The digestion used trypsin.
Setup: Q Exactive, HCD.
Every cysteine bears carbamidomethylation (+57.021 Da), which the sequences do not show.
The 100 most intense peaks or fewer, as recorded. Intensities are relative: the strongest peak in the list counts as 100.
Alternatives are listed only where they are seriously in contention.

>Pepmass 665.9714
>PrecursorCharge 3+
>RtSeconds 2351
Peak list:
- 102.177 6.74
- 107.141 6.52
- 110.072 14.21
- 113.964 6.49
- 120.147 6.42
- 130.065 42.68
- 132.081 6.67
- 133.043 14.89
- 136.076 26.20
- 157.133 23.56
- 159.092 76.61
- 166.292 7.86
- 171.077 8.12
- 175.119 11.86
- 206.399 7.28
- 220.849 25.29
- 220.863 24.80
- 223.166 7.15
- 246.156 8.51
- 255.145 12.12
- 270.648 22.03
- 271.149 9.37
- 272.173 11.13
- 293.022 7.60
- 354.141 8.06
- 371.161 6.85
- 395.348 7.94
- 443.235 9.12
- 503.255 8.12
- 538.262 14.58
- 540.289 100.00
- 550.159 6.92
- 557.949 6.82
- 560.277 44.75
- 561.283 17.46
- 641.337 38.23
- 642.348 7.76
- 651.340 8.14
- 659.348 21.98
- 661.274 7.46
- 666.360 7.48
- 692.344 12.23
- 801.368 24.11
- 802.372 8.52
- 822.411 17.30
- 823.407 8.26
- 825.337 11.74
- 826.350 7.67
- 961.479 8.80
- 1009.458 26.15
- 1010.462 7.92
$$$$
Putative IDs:
  AISEHIQDDWCTPGNPR	0.99
Modifications: only the fixed ones; Chemical formula: C84H126N26O29S; Monoisotopic mass: 1994.8905 Da; Precursor error: +0.9 ppm; Share of listed intensity explained: 52%; Cleavages seen: 9 of 16; Measured neutral mass: 1994.892 Da; Order taken from the database: A1-H5, Q7-D9, G14-N15
Interpreted peaks:
mz,ion
175.119,y(1)
272.173,y(2)
443.235,y(4)
540.289,y(5)
270.648,y(5)(2+)
641.337,y(6)
801.368,y(7)
538.262,b(5)
651.340,b(6)
1009.458,b(9)
255.145,y(2)-NH3
157.133,a(2)
354.141,internal-SEH
110.072,imm(H)
133.043,imm(C(cam))
159.092,imm(W)
271.149,y(5)(2+) M+1
802.372,y(7) M+1
1010.462,b(9) M+1